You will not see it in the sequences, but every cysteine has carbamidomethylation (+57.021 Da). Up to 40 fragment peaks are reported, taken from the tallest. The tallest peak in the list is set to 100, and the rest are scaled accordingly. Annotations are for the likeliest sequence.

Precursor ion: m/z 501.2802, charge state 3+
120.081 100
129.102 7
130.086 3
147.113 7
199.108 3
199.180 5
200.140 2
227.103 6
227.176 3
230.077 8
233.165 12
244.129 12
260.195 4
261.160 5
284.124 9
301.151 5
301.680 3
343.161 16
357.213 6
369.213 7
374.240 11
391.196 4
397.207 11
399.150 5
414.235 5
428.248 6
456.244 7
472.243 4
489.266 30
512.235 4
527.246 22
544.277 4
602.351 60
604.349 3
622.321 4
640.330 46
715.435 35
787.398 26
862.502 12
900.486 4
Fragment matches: {"y1+ +K": 147.11, "y2+ +I": 260.20, "y3+ +N": 374.24, "y4+ +D": 489.27, "y5+ +L": 602.35, "y5++": 301.68, "y6+ +L": 715.44, "y7+ +F": 862.50, "b2+ +KD": 244.13, "b5+ +PEG": 527.25, "b6+ +L": 640.33, "b7+ +F": 787.40, "b8+ +L": 900.49, "y1-H2O+": 129.10, "y1-NH3+": 130.09, "y3-NH3+": 357.21, "y4-NH3+": 472.24, "b2-NH3+": 227.10, "b6-H2O+": 622.32, "int(LL-CO)": 199.18, "int(LL)": 227.18, "int(DN)": 230.08, "int(LF-CO)": 233.17, "int(LF)": 261.16, "int(PEG)": 284.12, "int(LDN)": 343.16, "int(PEGL)": 397.21, "int(DPEG)": 399.15, "int(LLDN)": 456.24, "int(PEGLF)": 544.28, "immonium F": 120.08}
Top candidate: KDPEGLFLLDNIK
Conf.: almost certain, 99%
Runners-up: none
Mods: none
Chemical formula: C69H112N16O21
Error: -0.0 ppm
Explained intensity: 92%
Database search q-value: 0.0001
Protein match: Plasma retinol-binding protein II (RETB1, E6ZHA0)
Protein positions: 45-57
Measured neutral mass: 1500.819 Da

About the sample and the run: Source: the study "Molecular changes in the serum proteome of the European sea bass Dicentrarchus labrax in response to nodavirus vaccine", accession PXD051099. Sampled organism(s): Dicentrarchus labrax. Sample details: material: blood serum. Proteins were subjected to digestion with trypsin. Data were collected on Orbitrap Exploris 480.